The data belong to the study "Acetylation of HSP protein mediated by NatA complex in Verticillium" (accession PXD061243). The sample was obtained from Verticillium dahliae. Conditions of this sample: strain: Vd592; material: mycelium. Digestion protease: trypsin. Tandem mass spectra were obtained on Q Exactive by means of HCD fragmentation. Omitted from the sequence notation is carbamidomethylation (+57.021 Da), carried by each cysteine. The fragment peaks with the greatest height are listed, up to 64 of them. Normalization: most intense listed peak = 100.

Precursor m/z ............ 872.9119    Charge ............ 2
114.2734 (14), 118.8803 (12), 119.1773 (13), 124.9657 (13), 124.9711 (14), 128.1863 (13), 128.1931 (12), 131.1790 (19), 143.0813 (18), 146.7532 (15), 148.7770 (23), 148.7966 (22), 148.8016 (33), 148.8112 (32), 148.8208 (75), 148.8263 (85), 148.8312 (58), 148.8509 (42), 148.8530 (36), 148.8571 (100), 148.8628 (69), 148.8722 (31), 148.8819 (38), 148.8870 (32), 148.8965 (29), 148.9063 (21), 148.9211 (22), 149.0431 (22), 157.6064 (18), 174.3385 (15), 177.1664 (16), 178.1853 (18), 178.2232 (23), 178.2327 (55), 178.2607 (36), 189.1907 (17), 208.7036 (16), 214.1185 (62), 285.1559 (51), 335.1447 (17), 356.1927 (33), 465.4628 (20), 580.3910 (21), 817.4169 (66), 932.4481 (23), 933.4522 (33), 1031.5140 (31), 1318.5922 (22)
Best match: AAAAAAN(deam)GDVN(deam)GADAAERK (medium, 80%)
Fragment ions: y8 at 817.4169 | b3 at 214.1185 | b4 at 285.1559 | b5 at 356.1927 | y10 at 1031.5140 | y9 at 932.4481 | y13 at 1318.5922 | b2 at 143.0813